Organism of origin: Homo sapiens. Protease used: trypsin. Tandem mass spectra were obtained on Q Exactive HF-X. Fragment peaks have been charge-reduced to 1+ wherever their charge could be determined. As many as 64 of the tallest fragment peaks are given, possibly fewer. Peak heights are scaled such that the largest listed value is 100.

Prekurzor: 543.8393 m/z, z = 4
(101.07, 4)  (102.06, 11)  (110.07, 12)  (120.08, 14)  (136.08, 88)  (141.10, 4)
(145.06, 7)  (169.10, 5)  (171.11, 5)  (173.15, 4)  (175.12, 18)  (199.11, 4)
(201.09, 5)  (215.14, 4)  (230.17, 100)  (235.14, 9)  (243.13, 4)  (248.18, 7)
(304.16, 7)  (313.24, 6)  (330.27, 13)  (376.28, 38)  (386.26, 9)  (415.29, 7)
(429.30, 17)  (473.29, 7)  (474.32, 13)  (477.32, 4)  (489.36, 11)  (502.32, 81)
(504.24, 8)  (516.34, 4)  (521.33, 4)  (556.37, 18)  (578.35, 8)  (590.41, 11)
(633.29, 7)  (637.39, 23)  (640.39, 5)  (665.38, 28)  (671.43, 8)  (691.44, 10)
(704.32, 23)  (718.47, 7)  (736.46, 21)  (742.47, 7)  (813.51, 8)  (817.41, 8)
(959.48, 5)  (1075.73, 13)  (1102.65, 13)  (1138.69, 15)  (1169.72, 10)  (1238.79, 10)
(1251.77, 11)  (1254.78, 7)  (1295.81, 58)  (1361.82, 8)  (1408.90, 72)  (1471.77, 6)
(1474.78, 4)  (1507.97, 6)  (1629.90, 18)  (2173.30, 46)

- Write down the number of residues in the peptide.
  A total of 13 residues.

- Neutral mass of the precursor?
  The neutral mass is 2171.328 Da, from (m/z − 1.00728) × 4.

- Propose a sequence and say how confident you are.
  {"SGK(tmt)YVLGYK(tmt)QTLK(tmt)": "99%"}

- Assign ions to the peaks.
  imm(Q) at 101.07, imm(Y) at 136.08, b2 at 145.06, internal LG at 171.11, internal TL at 215.14, whole tag at 230.17, y1 at 376.28, internal GK(tmt) at 415.29, a3 at 474.32, y2 at 489.36, b3 at 502.32, internal K(tmt)Y at 521.33, internal GK(tmt)Y at 578.35, y3 at 590.41, a4 at 637.39, b4 at 665.38, internal LGYK(tmt) at 691.44, y4 at 718.47, y5 at 1075.73, y6 at 1238.79, y7 at 1295.81, y8 at 1408.90, y9 at 1507.97

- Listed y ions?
  y1, y2, y3, y4, y5, y6, y7, y8 and y9.

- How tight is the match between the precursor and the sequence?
  Calculation gives m/z 543.8394, hence an error of -0.3 ppm.